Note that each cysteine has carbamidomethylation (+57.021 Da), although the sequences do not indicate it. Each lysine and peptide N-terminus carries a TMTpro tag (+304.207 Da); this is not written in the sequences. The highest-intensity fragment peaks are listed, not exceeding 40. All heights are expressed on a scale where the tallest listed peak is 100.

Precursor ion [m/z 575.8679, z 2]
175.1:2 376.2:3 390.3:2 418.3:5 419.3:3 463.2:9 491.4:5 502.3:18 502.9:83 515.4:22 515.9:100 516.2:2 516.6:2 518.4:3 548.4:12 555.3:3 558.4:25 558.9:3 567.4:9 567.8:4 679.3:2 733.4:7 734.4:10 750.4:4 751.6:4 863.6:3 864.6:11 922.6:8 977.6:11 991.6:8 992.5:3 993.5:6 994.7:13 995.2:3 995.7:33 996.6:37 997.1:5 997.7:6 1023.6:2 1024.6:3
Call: IFNALLR (prob. 0.90)
Error: +1.5 ppm
Share of listed intensity explained: 6%
Bonds covered: 5 of 6
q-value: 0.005
Ions assigned:
175.1 → y1
390.3 → a1
418.3 → b1
548.4 → b2-NH3
679.3 → b3
750.4 → b4
863.6 → b5

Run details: Origin (species): Streptomyces formicae. The digest was prepared with trypsin. Mass spectrometer: Orbitrap Eclipse. Fragmentation method: CID. MS2 resolution: low (0.5 m/z tolerance).